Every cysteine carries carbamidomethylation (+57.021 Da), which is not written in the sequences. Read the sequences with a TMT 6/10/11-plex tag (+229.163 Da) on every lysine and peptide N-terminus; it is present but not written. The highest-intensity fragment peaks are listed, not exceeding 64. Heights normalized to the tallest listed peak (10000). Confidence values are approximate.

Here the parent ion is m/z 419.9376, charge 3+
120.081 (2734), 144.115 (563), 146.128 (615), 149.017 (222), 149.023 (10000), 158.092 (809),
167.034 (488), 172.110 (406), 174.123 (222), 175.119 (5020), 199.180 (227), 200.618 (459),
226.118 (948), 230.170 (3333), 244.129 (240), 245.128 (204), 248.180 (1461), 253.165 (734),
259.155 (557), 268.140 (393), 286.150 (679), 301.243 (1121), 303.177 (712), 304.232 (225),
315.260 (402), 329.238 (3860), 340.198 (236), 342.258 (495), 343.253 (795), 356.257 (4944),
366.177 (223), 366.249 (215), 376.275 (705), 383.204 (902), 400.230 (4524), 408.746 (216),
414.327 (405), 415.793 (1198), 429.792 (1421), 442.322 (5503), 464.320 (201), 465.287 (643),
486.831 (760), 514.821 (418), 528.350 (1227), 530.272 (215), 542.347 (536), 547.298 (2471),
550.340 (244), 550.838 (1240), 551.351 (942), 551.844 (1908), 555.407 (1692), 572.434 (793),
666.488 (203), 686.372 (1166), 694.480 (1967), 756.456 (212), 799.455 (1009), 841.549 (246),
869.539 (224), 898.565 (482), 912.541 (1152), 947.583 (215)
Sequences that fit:
* VLLRFPQR, confident, 99%
Elemental formula: C56[13C]4H101N16[15N]O12
Calculated mass: 1256.7920 Da
Intensity explained: 62%
Bonds covered: 7 of 7
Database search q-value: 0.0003
Neutral mass: 1256.791 Da
Peak annotations: 175.119 -> y1 +R, 303.177 -> y2 +Q, 400.230 -> y3 +P, 200.618 -> y3²⁺, 547.298 -> y4 +F, 408.746 -> y6²⁺ +LR, 465.287 -> y7²⁺ +L, 329.238 -> b1 +V, 442.322 -> b2 +L, 555.407 -> b3 +L, 356.257 -> b4²⁺ +R, 429.792 -> b5²⁺ +F, 542.347 -> b7²⁺ +PQ, 158.092 -> y1-NH3, 286.150 -> y2-NH3, 383.204 -> y3-NH3, 530.272 -> y4-NH3, 686.372 -> y5-NH3, 799.455 -> y6-NH3, 912.541 -> y7-NH3, 694.480 -> b4-NH3, 841.549 -> b5-NH3, 301.243 -> a1, 414.327 -> a2, 226.118 -> internal-PQ, 245.128 -> internal-FP, 120.081 -> imm F, 230.170 -> intact tag

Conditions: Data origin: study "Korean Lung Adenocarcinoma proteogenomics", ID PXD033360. This sample is of Homo sapiens origin. Conditions of this sample: material: lung tissue; clinical group: never-smoker lung adenocarcinoma without EGFR or ALK alteration; extract: tryptic peptides, high-pH reversed-phase fraction, global proteome; fraction: 5. Digestion: trypsin. Spectra from Q Exactive, fragmentation method HCD.